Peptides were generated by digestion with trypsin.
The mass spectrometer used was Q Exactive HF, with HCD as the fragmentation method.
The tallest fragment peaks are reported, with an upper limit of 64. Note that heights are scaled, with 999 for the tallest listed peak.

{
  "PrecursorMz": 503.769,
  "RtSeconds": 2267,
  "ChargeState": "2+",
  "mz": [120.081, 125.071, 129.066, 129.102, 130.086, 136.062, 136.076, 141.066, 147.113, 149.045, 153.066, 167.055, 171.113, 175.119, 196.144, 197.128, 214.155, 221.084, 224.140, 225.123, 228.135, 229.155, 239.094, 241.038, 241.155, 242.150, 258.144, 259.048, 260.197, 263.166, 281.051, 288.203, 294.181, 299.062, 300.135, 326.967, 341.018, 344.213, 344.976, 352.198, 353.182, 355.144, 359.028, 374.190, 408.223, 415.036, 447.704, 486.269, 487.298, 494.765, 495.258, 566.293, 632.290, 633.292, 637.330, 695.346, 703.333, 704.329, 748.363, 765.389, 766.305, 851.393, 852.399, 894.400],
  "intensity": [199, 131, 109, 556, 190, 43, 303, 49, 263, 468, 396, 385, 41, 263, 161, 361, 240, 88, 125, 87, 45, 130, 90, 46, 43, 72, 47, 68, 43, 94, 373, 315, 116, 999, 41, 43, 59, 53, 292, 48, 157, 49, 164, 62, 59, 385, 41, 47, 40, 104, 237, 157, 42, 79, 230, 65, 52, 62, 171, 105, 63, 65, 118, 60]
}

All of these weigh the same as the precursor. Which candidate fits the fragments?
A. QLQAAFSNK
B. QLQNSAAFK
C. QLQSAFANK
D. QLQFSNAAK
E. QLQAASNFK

E.

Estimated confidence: 0.99
Marked peaks: 120.081 [imm. F] | 129.102 [y1-H2O] | 130.086 [y1-NH3] | 147.113 [y1] | 214.155 [a2] | 224.140 [b2-H2O] | 225.123 [b2-NH3] | 242.150 [b2] | 294.181 [y2] | 352.198 [b3-H2O] | 353.182 [b3-NH3] | 374.190 [y7-H2O++] | 408.223 [y3] | 494.765 [p-H2O++] | 495.258 [y4] | 566.293 [y5] | 637.330 [y6] | 695.346 [b7-H2O] | 748.363 [y7-NH3] | 765.389 [y7]